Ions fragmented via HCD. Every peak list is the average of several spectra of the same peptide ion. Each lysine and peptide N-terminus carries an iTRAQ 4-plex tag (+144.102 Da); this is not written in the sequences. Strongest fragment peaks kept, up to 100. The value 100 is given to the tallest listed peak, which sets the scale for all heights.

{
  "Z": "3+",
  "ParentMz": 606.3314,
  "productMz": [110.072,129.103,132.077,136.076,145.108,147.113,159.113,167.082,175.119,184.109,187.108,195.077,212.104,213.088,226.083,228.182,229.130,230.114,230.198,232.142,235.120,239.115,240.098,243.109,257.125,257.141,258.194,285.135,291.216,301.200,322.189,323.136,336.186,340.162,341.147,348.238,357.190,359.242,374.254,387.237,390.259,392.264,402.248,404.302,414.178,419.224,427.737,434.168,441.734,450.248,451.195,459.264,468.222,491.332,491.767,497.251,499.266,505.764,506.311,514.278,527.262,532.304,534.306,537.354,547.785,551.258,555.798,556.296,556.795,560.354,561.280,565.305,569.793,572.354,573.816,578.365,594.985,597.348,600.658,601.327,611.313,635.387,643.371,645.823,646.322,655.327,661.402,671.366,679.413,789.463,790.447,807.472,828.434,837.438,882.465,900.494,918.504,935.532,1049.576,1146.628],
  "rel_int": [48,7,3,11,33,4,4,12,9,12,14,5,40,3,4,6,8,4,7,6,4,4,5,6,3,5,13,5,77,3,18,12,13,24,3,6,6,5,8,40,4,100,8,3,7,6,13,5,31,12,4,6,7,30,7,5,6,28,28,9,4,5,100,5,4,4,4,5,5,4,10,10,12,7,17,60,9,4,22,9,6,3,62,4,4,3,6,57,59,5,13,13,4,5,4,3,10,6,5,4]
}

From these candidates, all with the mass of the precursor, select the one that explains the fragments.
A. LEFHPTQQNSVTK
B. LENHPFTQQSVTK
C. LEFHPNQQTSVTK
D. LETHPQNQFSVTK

C, that is, LEFHPNQQTSVTK.

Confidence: 99%
Annotation:
mz,ion
110.072,imm H
145.108,tag ion
159.113,internal-SV-28
184.109,internal-PN-28
187.108,internal-SV
212.104,internal-PN
229.130,internal-QQ-28
230.114,internal-QT
230.198,a1
235.120,internal-HP
243.109,internal-NQ
257.125,internal-QQ
257.141,internal-FH-28
258.194,b1
285.135,internal-FH
291.216,y1
336.186,b4(2+)
340.162,internal-PNQ
359.242,a2
374.254,y2-18
387.237,b2
392.264,y2
414.178,internal-EFH
441.734,b6(2+)
459.264,y7-18(2+)
468.222,internal-PNQQ
491.332,y3
497.251,b7-17(2+)
505.764,b7(2+)
506.311,a3
534.306,b3
560.354,y4-18
561.280,b8-17(2+)
565.305,y9-17(2+)
569.793,b8(2+)
573.816,y9(2+)
578.365,y4
600.658,parent-17(3+)
611.313,b9-18(2+)
643.371,a4
661.402,y5-18
671.366,b4
679.413,y5
789.463,y6-18
790.447,y6-17
807.472,y6
882.465,b6
918.504,y7-17
935.532,y7
1049.576,y8
1146.628,y9